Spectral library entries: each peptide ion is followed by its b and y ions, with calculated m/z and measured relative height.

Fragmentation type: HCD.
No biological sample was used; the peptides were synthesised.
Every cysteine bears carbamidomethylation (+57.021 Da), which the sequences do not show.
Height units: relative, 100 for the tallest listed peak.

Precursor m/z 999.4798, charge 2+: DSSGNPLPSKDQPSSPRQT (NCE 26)
347.120:3 <b4>
461.163:20 <b5>
501.278:25 <y4>
558.215:12 <b6>
588.310:6 <y5>
664.334:26 <y12^2>
671.299:46 <b7>
675.342:4 <y6>
768.352:2 <b8>
769.402:93 <y14^2>
772.395:43 <y7>
826.424:10 <y15^2>
854.934:15 <y16^2>
875.921:8 <b17^2>
898.450:16 <y17^2>
900.453:58 <y8>
939.951:18 <b18^2>
941.966:100 <y18^2>
983.479:6 <b10>
1015.480:18 <y9>
1098.506:33 <b11>
1143.575:5 <y10>
1226.565:12 <b12>
1230.607:3 <y11>
1327.660:42 <y12>

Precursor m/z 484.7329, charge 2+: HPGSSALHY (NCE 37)
182.081:75 <y1>
235.119:86 <b2>
319.140:100 <y2>
394.196:10 <b8^2>
416.203:13 <y8^2>
432.224:11 <y3>
503.261:4 <y4>
537.242:14 <b6>
650.326:62 <b7>
677.325:8 <y6>
734.347:24 <y7>
831.400:27 <y8>

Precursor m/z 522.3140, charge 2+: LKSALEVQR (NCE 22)
175.119:4 <y1>
242.186:56 <b2>
303.178:3 <y2>
329.218:5 <b3>
400.255:4 <b4>
402.246:6 <y3>
465.772:24 <y8^2>
531.289:13 <y4>
642.382:3 <b6>
644.373:10 <y5>
715.410:11 <y6>
741.451:2 <b7>
802.442:100 <y7>
869.509:2 <b8>

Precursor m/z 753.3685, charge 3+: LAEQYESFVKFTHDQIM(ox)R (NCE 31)
175.119:14 <y1>
185.128:100 <b2>
314.171:36 <b3>
322.154:2 <y2>
408.195:14 <y6^2>
435.238:4 <y3>
442.230:18 <b4>
458.719:4 <y7^2>
532.253:8 <y8^2>
563.297:27 <y4>
596.301:26 <y9^2>
605.293:8 <b5>
645.835:13 <y10^2>
678.324:19 <y5>
719.369:18 <y11^2>
722.361:11 <b12^2>
762.885:40 <y12^2>
815.383:22 <y6>
827.406:58 <y13^2>
908.938:79 <y14^2>
912.434:3 <b15^2>
916.431:27 <y7>
972.967:26 <y15^2>
1037.489:32 <y16^2>
1042.493:7 <b17^2>
1063.499:31 <y8>
1073.007:18 <y17^2>
1191.594:20 <y9>
1290.662:8 <y10>

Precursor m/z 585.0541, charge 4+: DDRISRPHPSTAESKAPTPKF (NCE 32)
166.086:44 <y1>
294.181:15 <y2>
295.171:24 <y5^2>
330.689:8 <y6^2>
372.193:3 <b6^2>
387.863:4 <b10^3>
391.234:66 <y3>
394.737:3 <y7^2>
438.253:17 <y8^2>
445.225:3 <b12^3>
488.239:9 <b13^3>
489.249:22 <b8^2>
492.282:8 <y4>
559.948:5 <b15^3>
581.292:11 <b10^2>
583.627:63 <b16^3>
589.334:43 <y5>
615.978:12 <b17^3>
631.815:14 <b11^2>
632.333:14 <y12^2>
649.661:45 <b18^3>
660.372:36 <y6>
667.334:39 <b12^2>
682.012:8 <b19^3>
724.710:38 <b20^3>
731.855:100 <b13^2>
743.379:4 <b6>
775.371:56 <b14^2>
839.419:35 <b15^2>
840.432:10 <b7>
874.937:19 <b16^2>
973.988:6 <b18^2>